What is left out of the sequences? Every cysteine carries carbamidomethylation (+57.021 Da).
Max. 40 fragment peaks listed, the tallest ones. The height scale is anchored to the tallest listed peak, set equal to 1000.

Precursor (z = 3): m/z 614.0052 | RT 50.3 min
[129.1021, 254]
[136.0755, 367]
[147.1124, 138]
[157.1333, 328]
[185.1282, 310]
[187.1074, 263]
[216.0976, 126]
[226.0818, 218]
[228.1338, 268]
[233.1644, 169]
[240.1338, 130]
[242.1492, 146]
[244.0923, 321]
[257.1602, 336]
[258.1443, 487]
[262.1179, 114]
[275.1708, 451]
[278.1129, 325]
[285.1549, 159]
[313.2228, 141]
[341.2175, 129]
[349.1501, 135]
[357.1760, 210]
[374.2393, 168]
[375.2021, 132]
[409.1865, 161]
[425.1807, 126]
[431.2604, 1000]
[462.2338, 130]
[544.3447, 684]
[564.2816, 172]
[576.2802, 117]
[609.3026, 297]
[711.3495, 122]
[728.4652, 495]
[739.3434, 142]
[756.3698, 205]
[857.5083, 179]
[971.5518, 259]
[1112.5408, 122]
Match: LAYNFFINQ(+0.98)LAIGVQK, 95%
Molecular formula: C88H134N20O23
Explained intensity: 87%
Backbone bonds with an ion: 12 of 15
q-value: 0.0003
Precursor neutral mass: 1838.994 Da
Labelled peaks: 147.1124 [y1], 275.1708 [y2], 374.2393 [y3], 431.2604 [y4], 544.3447 [y5], 728.4652 [y7], 857.5083 [y8], 971.5518 [y9], 185.1282 [b2], 462.2338 [b4], 609.3026 [b5], 756.3698 [b6], 1112.5408 [b9], 129.1021 [y1-H2O], 257.1602 [y2-H2O], 258.1443 [y2-NH3], 739.3434 [b6-NH3], 157.1333 [a2], 216.0976 [internal NQ(+0.98)-CO], 228.1338 [internal IN], 242.1492 [internal AIG], 244.0923 [internal NQ(+0.98)], 262.1179 [internal NF], 278.1129 [internal YN], 285.1549 [internal GVQ], 341.2175 [internal AIGV], 349.1501 [internal AYN], 357.1760 [internal INQ(+0.98)], 375.2021 [internal FIN], 409.1865 [internal NFF], 425.1807 [internal YNF], 136.0755 [imm(Y)]

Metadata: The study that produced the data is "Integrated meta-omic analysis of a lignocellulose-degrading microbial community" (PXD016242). Experimental condition: organism: SEM1b microbial consortium (Ruminiclostridium thermocellum, Coprothermobacter proteolyticus, Methanothermobacter thermautotrophicus and others); material: cells from culture; medium: spruce cellulose medium; time: 18 h. The sample was digested using trypsin. Setup: Q Exactive, HCD.